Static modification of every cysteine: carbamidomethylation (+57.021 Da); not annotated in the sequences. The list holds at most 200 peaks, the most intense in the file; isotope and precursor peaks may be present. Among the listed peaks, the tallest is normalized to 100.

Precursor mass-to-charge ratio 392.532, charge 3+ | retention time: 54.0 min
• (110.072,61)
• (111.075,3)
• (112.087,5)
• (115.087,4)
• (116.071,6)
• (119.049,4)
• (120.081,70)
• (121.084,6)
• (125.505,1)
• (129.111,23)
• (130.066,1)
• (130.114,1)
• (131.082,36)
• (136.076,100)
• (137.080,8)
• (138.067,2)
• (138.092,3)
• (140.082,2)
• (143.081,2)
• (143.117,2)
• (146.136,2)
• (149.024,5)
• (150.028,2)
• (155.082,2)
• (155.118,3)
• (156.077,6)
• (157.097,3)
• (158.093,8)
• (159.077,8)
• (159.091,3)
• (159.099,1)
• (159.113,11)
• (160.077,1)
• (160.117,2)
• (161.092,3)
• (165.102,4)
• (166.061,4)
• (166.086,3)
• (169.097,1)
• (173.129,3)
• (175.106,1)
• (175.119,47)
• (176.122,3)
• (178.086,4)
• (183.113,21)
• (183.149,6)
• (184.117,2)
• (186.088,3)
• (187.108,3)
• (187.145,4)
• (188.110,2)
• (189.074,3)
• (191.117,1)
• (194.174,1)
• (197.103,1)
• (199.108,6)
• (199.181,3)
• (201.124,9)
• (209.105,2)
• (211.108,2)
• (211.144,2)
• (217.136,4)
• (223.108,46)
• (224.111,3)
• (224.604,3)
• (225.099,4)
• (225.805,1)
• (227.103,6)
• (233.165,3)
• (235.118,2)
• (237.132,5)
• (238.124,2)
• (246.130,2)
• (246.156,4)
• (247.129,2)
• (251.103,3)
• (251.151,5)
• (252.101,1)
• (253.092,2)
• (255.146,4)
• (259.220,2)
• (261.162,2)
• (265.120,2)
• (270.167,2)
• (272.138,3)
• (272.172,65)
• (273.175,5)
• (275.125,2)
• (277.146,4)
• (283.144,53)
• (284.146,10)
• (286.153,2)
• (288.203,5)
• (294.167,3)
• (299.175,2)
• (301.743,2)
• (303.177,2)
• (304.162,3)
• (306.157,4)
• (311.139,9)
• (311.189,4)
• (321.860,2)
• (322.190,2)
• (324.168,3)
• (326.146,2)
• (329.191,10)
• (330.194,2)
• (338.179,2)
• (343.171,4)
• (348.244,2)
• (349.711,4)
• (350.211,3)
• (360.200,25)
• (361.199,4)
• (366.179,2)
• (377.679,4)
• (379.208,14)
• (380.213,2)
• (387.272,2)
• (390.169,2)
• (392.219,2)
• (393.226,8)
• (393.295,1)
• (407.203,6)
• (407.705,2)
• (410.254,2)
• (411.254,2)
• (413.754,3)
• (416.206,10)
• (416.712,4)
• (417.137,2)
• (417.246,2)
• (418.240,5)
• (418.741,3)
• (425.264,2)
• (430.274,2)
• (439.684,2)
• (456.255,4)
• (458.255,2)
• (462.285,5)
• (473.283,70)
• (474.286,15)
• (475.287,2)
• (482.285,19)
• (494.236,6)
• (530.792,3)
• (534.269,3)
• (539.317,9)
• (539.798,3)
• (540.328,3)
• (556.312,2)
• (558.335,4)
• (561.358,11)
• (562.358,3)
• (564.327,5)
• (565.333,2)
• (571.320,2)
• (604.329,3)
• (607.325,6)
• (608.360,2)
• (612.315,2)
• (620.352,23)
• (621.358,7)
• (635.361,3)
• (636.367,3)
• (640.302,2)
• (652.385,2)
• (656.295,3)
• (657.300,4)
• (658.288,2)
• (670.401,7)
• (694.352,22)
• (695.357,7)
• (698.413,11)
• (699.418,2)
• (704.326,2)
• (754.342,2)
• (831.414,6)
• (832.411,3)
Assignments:
110.072 Imm-H
111.075 Imm-H M+1
112.087 Imm-R-NH3
120.081 Imm-F
121.084 Imm-F M+1
131.082 a2
158.093 y1-NH3
159.077 b2
175.119 y1
176.122 y1 M+1
304.162 y5++
306.157 int(SVH-H2O)
322.190 y2
324.168 int(SVH)
361.199 y3-H2O
379.208 y3
380.213 y3 M+1
407.203 y7-H2O++
407.705 y7-H2O++ M+1
416.206 y7++
416.712 y7++ M+1
494.236 y4
607.325 y5
694.352 y6
695.357 y6 M+1
831.414 y7
832.411 y7 M+1
Potential peptides:
1. SASVHSLDGFR - 0.99
Chemical formula: C50H78N16O17
Calculated monoisotopic mass: 1174.5731 Da
Matched intensity: 28%
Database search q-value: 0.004
From protein: Acidic fibroblast growth factor intracellular-binding protein (FIBP, O43427)
Observed mass: 1174.574 Da
Order not shown by the fragments: S1-A2, S3-V4

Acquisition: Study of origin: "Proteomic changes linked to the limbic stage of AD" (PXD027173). Sample from Homo sapiens. Sample conditions: material: brain tissue, entorhinal cortex; clinical group: Alzheimer's disease (Braak stage III-IV); extract: NAS-d3 chemical acetylation, unenriched peptides (global proteome and acetylome). Digest: trypsin. MS instrument: Q Exactive HF | fragmentation: HCD.